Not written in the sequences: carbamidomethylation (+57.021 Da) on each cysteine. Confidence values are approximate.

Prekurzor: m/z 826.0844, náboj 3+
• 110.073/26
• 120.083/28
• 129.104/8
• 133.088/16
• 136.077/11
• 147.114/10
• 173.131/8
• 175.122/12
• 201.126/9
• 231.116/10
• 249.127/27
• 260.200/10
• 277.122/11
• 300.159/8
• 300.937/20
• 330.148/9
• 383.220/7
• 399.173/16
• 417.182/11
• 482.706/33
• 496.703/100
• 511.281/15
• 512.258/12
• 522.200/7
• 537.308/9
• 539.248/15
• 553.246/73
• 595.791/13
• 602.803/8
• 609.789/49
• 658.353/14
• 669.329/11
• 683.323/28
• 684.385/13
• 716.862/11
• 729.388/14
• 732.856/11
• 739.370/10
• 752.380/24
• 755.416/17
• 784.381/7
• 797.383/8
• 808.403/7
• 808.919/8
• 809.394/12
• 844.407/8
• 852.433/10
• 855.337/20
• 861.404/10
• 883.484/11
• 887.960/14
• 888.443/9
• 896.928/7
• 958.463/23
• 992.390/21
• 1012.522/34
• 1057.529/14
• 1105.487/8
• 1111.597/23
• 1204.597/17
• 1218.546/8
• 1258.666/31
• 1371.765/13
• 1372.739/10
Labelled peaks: y1 +K = 147.114 | y2 +L = 260.200 | y4 +NY = 537.308 | y5 +F = 684.385 | y6 +A = 755.416 | y7 +Q = 883.484 | y8 +E = 1012.522 | y9 +V = 1111.597 | y10 +F = 1258.666 | y11 +L = 1371.765 | b8 = 855.337 | b9 +H = 992.390 | b9(2+) = 496.703 | b10 +L = 1105.487 | b10(2+) = 553.246 | b11(2+) +L = 609.789 | b12(2+) +F = 683.323 | b13(2+) +V = 732.856 | b14(2+) +E = 797.383 | b15(2+) +Q = 861.404 | b16(2+) +A = 896.928 | y1-H2O = 129.104 | imm H = 110.073 | imm F = 120.083 | imm Y = 136.077
Peptide call: [-17.0265]-QDEGHSFAHLLFVEQAFNYLK
How sure: high
Other contenders: n/a
PTMs: cyclisation to pyroglutamate on the N-terminus; Molecular formula: C116H162N28O33; Protein: Class I SAM-dependent methyltransferase (BTBSAS_10280, A0A1D2LXR1); Organism: Brochothrix thermosphacta; Observed mass: 2475.231 Da; Order not fixed by the main ion series: Q1-A8, N18-Y19

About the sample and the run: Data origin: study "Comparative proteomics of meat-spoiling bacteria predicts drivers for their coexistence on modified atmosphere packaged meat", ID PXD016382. Conditions of this sample: material: bacterial cells; medium: meat simulation medium; time: exponential growth phase. For digestion, trypsin was used. Instrument: Q Exactive HF-X (fragmentation by HCD).